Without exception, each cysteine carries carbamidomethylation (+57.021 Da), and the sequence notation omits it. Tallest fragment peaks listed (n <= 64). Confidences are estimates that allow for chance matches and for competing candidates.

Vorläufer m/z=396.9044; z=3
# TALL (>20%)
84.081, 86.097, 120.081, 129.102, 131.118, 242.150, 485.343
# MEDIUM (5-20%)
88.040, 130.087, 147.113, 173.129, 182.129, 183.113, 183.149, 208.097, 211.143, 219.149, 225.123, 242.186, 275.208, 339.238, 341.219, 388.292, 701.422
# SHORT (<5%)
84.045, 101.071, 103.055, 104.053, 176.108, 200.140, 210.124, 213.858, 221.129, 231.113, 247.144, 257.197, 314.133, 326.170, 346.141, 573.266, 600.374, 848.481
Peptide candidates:
1. LQVFTDPLKK [0.99]
Molecular formula: C56H93N13O15
Error: -0.0 ppm
Intensity explained: 84%
Backbone bonds with an ion: 8 of 9
Order taken from the database: L1-Q2
Assigned peaks: 120.08 -> imm(F) | 86.10 -> imm(L/I) | 129.10 -> y1-H2O | 84.08 -> imm(K-NH3) | 485.34 -> y4 | 242.15 -> b2 | 275.21 -> y2 | 219.15 -> internal VF-CO | 183.15 -> internal PL-CO | 211.14 -> internal PL | 147.11 -> y1 | 339.24 -> internal PLK | 225.12 -> b2-NH3 | 88.04 -> imm(D) | 701.42 -> y6 | 130.09 -> y1-NH3 | 242.19 -> internal LK | 388.29 -> y3 | 341.22 -> b3 | 848.48 -> y7 | 257.20 -> y2-H2O | 84.05 -> imm(Q-NH3) | 101.07 -> imm(Q) | 600.37 -> y5 | 247.14 -> internal VF | 326.17 -> internal DPL | 314.13 -> internal TDP

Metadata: Sample organism: Microbacterium sp. LEw-1055. The peptides result from digestion with trypsin. These spectra were measured on Q Exactive HF.